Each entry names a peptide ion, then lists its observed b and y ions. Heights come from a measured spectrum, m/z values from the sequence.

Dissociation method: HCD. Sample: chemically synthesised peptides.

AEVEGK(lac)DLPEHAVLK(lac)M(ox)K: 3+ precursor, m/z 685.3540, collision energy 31
-----
* 147.113	34 "y1"
* 201.087	100 "b2"
* 294.148	18 "y2"
* 300.155	58 "b3"
* 389.231	4 "y6^2"
* 429.198	10 "b4"
* 457.760	8 "y7^2"
* 494.264	3 "y3"
* 506.253	1 "b9^2"
* 570.808	19 "y9^2"
* 627.350	11 "y10^2"
* 684.863	45 "y11^2"
* 706.417	12 "y5"
* 777.454	5 "y6"
* 780.899	2 "b14^2"
* 784.921	7 "y12^2"
* 813.432	24 "y13^2"
* 877.953	17 "y14^2"
* 914.513	8 "y7"
* 927.487	18 "y15^2"
* 992.009	3 "y16^2"
* 1011.499	1 "b9"
* 1043.555	1 "y8"
* 1140.542	1 "b10"
* 1140.608	16 "y9"
* 1253.692	7 "y10"
* 1368.719	3 "y11"
* 1560.790	1 "b14"
-----

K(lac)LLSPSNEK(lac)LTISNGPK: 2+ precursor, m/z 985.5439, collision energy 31
-----
* 147.113	11 "y1"
* 244.166	14 "y2"
* 301.187	9 "y3"
* 314.207	100 "b2"
* 427.292	78 "b3"
* 502.262	51 "y5"
* 514.324	11 "b4"
* 615.346	23 "y6"
* 716.394	41 "y7"
* 728.886	51 "y13^2"
* 772.402	31 "y14^2"
* 812.451	8 "b7"
* 829.478	22 "y8"
* 912.491	6 "b16^2"
* 941.494	47 "b8"
* 1029.594	2 "y9"
* 1158.636	12 "y10"
* 1456.764	56 "y13"
* 1543.796	21 "y14"
* 1656.880	5 "y15"
* 1726.922	2 "b15"
-----

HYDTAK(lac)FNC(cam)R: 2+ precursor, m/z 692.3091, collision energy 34
-----
* 175.119	77 "y1"
* 301.130	100 "b2"
* 416.156	25 "b3"
* 588.241	11 "b5"
-----

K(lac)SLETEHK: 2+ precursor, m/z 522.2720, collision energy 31
-----
* 147.113	63 "y1"
* 284.172	49 "y2"
* 288.155	50 "b2"
* 322.156	2 "y5^2"
* 378.698	1 "y6^2"
* 380.690	1 "b6^2"
* 401.239	34 "b3"
* 413.214	14 "y3"
* 422.214	2 "y7^2"
* 449.219	7 "b7^2"
* 514.262	36 "y4"
* 530.282	9 "b4"
* 631.330	3 "b5"
* 643.305	40 "y5"
* 756.389	76 "y6"
* 760.372	5 "b6"
* 843.421	100 "y7"
* 897.431	8 "b7"
-----